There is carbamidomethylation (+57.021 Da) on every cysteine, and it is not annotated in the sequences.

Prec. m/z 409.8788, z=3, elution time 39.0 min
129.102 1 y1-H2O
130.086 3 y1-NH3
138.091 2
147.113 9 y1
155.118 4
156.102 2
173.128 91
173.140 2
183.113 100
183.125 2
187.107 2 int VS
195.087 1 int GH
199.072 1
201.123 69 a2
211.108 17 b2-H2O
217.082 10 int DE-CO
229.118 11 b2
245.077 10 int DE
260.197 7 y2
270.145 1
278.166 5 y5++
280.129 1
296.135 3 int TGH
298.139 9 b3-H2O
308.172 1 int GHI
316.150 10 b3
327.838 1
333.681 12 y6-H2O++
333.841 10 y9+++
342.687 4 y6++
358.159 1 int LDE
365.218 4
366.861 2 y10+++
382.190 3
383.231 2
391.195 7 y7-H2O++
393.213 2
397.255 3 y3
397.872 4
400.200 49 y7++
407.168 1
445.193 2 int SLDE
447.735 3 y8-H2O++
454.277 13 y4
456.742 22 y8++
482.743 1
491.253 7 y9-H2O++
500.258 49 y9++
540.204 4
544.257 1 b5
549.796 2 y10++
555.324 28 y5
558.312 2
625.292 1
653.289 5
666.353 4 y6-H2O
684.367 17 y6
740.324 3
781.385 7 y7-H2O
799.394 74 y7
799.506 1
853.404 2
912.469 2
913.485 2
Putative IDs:
* EVSLDETGHIK (very high)
PTMs: none
Explained intensity: 66%
Cleavages seen: 10 of 10
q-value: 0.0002
From protein: Small ribosomal subunit protein uS7B (rps502, Q9P3T6)
Residues: 9-19
Taxon: Schizosaccharomyces pombe

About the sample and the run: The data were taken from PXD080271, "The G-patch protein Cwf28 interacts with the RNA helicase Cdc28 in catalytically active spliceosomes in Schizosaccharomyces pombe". Sampled organism(s): Schizosaccharomyces pombe. Conditions of this sample: strain: h- cwf28-TAP::KanMX4; genotype: Cwf28 C-terminally TAP-tagged; material: tandem affinity purification eluate from cells; treatment: bait: Cwf28-TAP; medium: YE + 5S, 32 °C; extract: tandem affinity purification, tryptic digest. Proteolysis was carried out with trypsin. Instrument: LTQ Orbitrap Elite, HCD.